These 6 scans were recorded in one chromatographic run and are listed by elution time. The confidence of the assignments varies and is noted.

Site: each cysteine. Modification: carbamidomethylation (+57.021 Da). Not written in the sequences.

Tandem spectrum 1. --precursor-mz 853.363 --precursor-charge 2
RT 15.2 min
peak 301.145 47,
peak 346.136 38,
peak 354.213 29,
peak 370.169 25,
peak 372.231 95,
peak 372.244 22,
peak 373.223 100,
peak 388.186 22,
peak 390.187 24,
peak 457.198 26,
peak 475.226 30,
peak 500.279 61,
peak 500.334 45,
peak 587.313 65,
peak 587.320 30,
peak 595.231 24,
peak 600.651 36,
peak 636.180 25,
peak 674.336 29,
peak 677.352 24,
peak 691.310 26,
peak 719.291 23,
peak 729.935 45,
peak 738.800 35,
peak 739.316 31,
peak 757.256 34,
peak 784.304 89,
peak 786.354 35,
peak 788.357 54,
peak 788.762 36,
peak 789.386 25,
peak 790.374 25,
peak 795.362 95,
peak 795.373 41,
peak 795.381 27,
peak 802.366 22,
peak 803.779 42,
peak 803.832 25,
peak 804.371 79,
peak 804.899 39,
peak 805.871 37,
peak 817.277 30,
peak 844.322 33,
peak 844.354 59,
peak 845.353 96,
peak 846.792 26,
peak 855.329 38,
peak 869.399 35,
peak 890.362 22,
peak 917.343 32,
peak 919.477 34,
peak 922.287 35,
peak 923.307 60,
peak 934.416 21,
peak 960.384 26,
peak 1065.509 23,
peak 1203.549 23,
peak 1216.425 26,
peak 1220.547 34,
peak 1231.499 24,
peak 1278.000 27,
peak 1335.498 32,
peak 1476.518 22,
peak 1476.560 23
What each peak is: 301.145 b3 | 354.213 y4-H2O | 370.169 b4-H2O | 372.231 y4 | 388.186 b4 | 457.198 b5-H2O | 500.279 y5 | 587.313 y6 | 674.336 y7 | 691.310 b7-H3PO4 | 738.800 y14++ | 789.386 y8 | 804.371 precursor-H3PO4++ | 844.354 precursor-H2O++ | 917.343 b8 | 1220.547 y12-H3PO4 | 1231.499 y11
Likeliest peptide: TQASSS[Phospho]FQDSSQPAGK
Conf.: 90%
Cleavages seen: 9 of 15; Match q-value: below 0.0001

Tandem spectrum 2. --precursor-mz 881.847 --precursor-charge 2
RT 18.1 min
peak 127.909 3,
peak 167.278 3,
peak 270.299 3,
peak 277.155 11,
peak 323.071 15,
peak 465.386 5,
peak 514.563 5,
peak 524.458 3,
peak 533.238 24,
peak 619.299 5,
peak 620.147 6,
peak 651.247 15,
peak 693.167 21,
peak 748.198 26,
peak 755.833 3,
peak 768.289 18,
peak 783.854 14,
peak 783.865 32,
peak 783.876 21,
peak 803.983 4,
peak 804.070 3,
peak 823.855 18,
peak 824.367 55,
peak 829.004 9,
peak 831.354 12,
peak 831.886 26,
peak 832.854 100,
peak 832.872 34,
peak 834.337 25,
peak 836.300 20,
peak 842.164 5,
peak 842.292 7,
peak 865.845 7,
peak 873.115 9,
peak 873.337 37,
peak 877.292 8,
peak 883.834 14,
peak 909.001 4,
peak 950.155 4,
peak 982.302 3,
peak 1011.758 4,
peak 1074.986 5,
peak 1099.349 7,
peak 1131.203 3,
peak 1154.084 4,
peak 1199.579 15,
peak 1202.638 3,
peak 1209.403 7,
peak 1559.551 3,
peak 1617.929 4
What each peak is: 277.155 b2 | 323.071 y2 | 832.854 precursor-H3PO4++ | 873.337 precursor-NH3++ | 1099.349 y9 | 1209.403 y10-H2O
Likeliest peptide: YLATSQPRPDS[Phospho]SGS[Phospho]H
Conf.: 25%
Could also be: YLATSQPRPDSS[Phospho]GS[Phospho]H [15%]; YLATSQPRPDS[Phospho]S[Phospho]GSH [10%]

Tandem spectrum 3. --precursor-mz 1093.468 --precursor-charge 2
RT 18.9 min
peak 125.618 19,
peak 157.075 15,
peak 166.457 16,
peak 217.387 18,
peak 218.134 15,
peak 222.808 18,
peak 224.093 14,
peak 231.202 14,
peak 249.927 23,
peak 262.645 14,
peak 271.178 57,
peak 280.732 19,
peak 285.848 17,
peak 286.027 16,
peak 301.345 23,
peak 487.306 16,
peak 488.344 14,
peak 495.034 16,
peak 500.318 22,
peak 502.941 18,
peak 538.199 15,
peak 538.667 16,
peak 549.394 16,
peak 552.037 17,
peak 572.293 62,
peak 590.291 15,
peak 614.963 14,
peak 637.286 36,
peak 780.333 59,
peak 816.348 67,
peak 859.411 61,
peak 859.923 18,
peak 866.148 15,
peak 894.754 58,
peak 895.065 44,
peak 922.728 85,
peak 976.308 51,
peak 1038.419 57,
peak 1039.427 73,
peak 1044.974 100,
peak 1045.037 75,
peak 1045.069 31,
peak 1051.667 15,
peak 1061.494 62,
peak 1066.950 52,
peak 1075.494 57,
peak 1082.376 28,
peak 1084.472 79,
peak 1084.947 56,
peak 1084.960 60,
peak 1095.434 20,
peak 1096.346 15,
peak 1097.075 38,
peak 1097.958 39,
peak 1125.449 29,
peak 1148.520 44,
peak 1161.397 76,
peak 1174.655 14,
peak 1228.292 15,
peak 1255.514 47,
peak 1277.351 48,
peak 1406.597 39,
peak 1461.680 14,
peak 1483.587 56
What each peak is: 780.333 y8 | 1038.419 y11 | 1039.427 y11 isotope | 1061.494 b10 | 1084.472 precursor-H2O++ | 1084.947 precursor-NH3++ | 1125.449 y12 | 1148.520 b11 | 1406.597 b14 | 1483.587 y15
Likeliest peptide: LSVSSNDTQESGNSSGPS[Phospho]PGAK
Conf.: 50%
Could also be: LSVSSNDTQESGNSS[Phospho]GPSPGAK [5%]

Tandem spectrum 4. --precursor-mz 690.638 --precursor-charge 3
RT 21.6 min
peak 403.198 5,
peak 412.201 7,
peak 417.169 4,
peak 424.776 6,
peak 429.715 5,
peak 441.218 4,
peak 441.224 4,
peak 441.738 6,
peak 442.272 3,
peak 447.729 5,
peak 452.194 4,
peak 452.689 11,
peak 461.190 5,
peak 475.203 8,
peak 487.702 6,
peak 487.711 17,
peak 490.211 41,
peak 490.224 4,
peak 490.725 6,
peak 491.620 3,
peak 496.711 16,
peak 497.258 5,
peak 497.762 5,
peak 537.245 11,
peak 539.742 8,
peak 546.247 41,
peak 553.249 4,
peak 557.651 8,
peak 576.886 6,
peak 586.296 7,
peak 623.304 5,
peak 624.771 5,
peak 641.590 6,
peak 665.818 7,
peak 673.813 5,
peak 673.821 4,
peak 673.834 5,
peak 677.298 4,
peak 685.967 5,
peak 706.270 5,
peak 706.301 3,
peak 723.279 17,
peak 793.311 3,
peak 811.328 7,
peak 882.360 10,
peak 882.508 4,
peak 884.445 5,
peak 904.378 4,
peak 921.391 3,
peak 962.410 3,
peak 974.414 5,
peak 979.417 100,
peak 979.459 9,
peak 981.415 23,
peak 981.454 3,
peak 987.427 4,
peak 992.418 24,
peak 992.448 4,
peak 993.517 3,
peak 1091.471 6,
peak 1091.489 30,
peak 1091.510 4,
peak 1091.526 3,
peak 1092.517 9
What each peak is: 412.201 b8-H3PO4++ | 441.218 b4-H2O | 441.224 y9-H3PO4++ | 442.272 y4 | 447.729 b9-H3PO4++ | 452.194 b8-H2O++ | 452.689 b8-NH3++ | 461.190 b8++ | 487.711 b9-H2O++ | 490.211 y9++ | 496.711 b9++ | 497.258 b10-H3PO4++ | 497.762 b10-H3PO4++ isotope | 537.245 b10-H2O++ | 539.742 y10++ | 546.247 b10++ | 673.813 b13++ | 706.270 b6-NH3 | 723.279 b6 | 793.311 y7-H2O | 811.328 y7 | 882.360 y8 | 921.391 b8 | 962.410 b18++ | 974.414 b9-H2O | 979.417 y9 | 992.418 b9 | 993.517 b10-H3PO4 | 1091.489 b10
Likeliest peptide: RSSQPS[Phospho]PTAVPASDS[Phospho]PPTK
Conf.: 65%
Could also be: RSS[Phospho]QPSPTAVPASDS[Phospho]PPTK [15%]; RS[Phospho]SQPSPTAVPASDS[Phospho]PPTK [10%]

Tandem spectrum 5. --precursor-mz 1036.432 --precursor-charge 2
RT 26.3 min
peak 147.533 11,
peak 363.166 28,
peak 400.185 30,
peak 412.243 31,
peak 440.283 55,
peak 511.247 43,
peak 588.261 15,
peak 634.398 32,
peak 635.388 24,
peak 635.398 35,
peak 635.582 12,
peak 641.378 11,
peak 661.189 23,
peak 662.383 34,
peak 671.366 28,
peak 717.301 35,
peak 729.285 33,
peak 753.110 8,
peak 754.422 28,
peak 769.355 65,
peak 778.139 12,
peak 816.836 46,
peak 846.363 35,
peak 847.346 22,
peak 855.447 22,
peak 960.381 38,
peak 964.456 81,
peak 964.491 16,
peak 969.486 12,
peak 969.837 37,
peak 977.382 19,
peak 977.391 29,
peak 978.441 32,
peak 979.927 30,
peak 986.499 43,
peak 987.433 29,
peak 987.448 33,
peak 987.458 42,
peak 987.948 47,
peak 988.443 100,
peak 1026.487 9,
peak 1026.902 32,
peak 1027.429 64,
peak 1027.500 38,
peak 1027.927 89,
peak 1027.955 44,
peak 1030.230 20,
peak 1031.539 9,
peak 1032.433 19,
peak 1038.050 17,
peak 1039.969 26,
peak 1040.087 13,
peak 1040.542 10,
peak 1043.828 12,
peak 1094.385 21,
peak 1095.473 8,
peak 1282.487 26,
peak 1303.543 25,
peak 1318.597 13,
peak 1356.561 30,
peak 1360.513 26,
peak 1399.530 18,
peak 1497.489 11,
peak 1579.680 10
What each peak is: 588.261 b5 | 671.366 y6-H3PO4 | 717.301 b6 | 769.355 y6 | 846.363 b7 | 960.381 b8-NH3 | 977.391 b8 | 987.448 precursor-H3PO4++ | 987.948 precursor-H3PO4++ isotope | 988.443 precursor-H3PO4++ 2nd isotope | 1027.429 precursor-H2O++ | 1027.927 precursor-NH3++ | 1095.473 y9
Likeliest peptide: ENDKTEEMPNDS[Phospho]VLENK
Conf.: 90%
Cleavages seen: 5 of 16; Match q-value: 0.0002

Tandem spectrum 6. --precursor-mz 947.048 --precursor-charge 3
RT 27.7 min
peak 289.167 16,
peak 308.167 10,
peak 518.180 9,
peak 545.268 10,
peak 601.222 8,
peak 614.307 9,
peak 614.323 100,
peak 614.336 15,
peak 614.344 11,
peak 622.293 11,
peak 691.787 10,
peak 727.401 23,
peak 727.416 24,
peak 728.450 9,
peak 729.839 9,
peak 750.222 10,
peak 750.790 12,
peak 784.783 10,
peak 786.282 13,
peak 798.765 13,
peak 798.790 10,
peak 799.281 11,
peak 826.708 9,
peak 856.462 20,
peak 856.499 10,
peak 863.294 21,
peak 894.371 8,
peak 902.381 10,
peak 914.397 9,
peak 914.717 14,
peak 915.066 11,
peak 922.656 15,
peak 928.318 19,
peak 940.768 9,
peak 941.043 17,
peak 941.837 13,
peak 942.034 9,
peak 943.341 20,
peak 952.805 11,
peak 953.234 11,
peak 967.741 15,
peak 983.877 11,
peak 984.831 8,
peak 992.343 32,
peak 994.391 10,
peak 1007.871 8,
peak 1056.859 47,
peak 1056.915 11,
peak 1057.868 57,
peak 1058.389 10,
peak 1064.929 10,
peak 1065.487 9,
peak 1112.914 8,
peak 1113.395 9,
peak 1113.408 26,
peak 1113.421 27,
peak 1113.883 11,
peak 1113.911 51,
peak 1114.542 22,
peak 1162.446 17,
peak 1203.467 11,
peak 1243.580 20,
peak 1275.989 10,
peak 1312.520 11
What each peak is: 289.167 y2 | 601.222 b10++ | 614.323 y5 | 622.293 y10++ | 727.416 y6 | 798.765 b13++ | 856.462 y7 | 863.294 b14++ | 914.397 precursor-H3PO4+++ | 941.043 precursor-H2O+++ | 943.341 b16-H3PO4++ | 992.343 b16++ | 1007.871 b17-H3PO4++ | 1056.859 b17++ | 1113.408 b18++ | 1113.911 b18++ isotope | 1114.542 y9 | 1243.580 y10 | 1275.989 b21++
Likeliest peptide: S[Phospho]QTTTERDSDT[Phospho]DVEEEELPVENR
Conf.: 20%
Could also be: S[Phospho]QTTTERDS[Phospho]DTDVEEEELPVENR [10%]; SQTTTERDS[Phospho]DT[Phospho]DVEEEELPVENR [5%]; SQTT[Phospho]TERDSDT[Phospho]DVEEEELPVENR [5%]

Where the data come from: Organism: Homo sapiens. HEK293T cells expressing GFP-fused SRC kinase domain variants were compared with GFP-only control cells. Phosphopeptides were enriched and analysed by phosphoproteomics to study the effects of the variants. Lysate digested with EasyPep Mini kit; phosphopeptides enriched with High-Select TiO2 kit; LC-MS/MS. Digestion of the proteins employed trypsin.